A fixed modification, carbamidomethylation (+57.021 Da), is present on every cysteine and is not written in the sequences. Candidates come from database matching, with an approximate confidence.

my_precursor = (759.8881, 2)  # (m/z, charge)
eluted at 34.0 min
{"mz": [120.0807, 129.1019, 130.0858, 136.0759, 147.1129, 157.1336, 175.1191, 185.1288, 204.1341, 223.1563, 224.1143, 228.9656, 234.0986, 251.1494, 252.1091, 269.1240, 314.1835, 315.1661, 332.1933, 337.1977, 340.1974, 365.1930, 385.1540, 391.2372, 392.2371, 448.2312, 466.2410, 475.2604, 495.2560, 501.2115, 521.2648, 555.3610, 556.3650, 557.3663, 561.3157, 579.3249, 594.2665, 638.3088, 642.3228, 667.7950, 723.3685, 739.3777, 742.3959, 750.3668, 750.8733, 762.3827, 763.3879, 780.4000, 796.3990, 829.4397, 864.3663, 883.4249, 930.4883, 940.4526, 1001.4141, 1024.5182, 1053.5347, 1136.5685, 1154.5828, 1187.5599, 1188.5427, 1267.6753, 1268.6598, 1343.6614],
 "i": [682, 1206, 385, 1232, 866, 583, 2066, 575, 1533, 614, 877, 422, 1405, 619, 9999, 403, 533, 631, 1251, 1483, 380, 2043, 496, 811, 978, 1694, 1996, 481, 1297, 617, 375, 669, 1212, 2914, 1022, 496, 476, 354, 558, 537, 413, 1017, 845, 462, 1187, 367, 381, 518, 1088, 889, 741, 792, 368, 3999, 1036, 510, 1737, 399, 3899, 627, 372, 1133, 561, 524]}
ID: GGHITIGSGPFYQGK - secure, 99%
Precursor error: -0.7 ppm | Bond coverage: 12 of 14
Annotated peaks: 147.1129 [y(1)], 204.1341 [y(2)], 332.1933 [y(3)], 495.2560 [y(4)], 642.3228 [y(5)], 739.3777 [y(6)], 796.3990 [y(7)], 883.4249 [y(8)], 940.4526 [y(9)], 1053.5347 [y(10)], 1154.5828 [y(11)], 1267.6753 [y(12)], 252.1091 [b(3)], 365.1930 [b(4)], 466.2410 [b(5)], 579.3249 [b(6)], 780.4000 [b(9)], 1024.5182 [b(11)], 129.1019 [y(1)-H2O], 130.0858 [y(1)-NH3], 314.1835 [y(3)-H2O], 315.1661 [y(3)-NH3], 1136.5685 [y(11)-H2O], 234.0986 [b(3)-H2O], 448.2312 [b(5)-H2O], 561.3157 [b(6)-H2O], 762.3827 [b(9)-H2O], 224.1143 [a(3)], 337.1977 [a(4)], 223.1563 [int(HI-CO)], 251.1494 [int(HI)], 120.0807 [Imm-F], 136.0759 [Imm-Y]

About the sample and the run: Recorded for this sample: organism: Metallosphaera javensis and Candidatus Micrarchaeota ARM-1; material: whole cells; treatment: co-culture with symbiont ARM-1. The protein sample was treated with trypsin for digestion. These are HCD spectra acquired on Orbitrap Exploris 480.